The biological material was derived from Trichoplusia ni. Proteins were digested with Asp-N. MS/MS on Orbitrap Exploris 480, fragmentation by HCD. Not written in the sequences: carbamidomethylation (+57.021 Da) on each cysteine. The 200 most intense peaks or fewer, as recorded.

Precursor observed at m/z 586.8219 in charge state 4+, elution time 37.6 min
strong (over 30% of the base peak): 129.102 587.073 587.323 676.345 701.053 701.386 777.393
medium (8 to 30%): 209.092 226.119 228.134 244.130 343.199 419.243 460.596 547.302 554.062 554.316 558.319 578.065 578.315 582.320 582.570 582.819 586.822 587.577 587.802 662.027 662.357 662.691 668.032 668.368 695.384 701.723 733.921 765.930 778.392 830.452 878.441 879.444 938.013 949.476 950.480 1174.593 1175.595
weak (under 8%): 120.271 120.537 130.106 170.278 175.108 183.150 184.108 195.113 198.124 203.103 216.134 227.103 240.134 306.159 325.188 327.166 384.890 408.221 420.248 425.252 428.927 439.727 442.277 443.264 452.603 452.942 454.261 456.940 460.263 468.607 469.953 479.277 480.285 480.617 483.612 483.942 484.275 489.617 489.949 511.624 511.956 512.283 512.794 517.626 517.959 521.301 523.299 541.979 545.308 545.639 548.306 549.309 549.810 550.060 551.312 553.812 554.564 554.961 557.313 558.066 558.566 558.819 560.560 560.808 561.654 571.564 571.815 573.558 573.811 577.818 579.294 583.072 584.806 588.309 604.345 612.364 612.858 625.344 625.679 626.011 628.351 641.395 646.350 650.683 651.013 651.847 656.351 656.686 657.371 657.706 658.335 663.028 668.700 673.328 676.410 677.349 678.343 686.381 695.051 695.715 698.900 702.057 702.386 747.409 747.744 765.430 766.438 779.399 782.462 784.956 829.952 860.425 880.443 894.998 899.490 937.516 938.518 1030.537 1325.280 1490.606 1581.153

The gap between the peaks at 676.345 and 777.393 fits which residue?
The difference is 101.048, which corresponds to threonine (T), residue mass 101.048.

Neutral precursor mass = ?
2343.258 Da = 4 × (m/z − 1.00728).

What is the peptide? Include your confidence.
DKVQSKEKVKPQATTEQLRM
Assignment confidence: 0.99

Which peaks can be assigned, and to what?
{"175.108": "int TT-CO", "203.103": "int TT", "216.134": "a2", "226.119": "b2-H2O", "227.103": "b2-NH3", "228.134": "int VQ", "244.130": "b2", "306.159": "y2", "325.188": "b3-H2O", "343.199": "b3", "408.221": "b7^2", "419.243": "y3", "420.248": "y3+i", "425.252": "int KPQA", "439.727": "y7^2", "443.264": "int KVQS", "489.617": "b13^3", "489.949": "b13^3+i", "512.794": "b9-H2O^2", "523.299": "b14^3", "547.302": "y4", "548.306": "y4+i", "549.309": "y4+2i", "558.066": "y19^4", "558.319": "y19^4+i", "558.566": "y19^4+2i", "558.819": "y19^4+3i", "582.320": "precursor-H2O^4", "582.570": "precursor-NH3^4", "582.819": "precursor-NH3^4+i", "583.072": "precursor-NH3^4+2i", "586.822": "precursor^4", "587.073": "precursor^4+i", "587.323": "precursor^4+2i", "587.577": "precursor^4+3i", "625.344": "y16^3", "625.679": "y16^3+i", "626.011": "y16^3+2i", "651.847": "y11^2", "658.335": "y5-H2O", "668.032": "y17^3", "668.368": "y17^3+i", "668.700": "y17^3+2i", "676.345": "y5", "677.349": "y5+i", "686.381": "b6", "701.053": "y18^3", "701.386": "y18^3+i", "701.723": "y18^3+2i", "702.057": "y18^3+3i", "733.921": "b13^2", "765.430": "y13^2", "765.930": "y13^2+i", "766.438": "y13^2+2i", "777.393": "y6", "778.392": "y6+i", "779.399": "y6+2i", "829.952": "y14^2", "830.452": "y14^2+i", "860.425": "y7-H2O", "878.441": "y7", "879.444": "y7+i", "880.443": "y7+2i", "899.490": "b16^2", "937.516": "y16^2", "938.013": "y16^2+i", "938.518": "y16^2+2i", "949.476": "y8", "950.480": "y8+i", "1174.593": "y10", "1175.595": "y10+i"}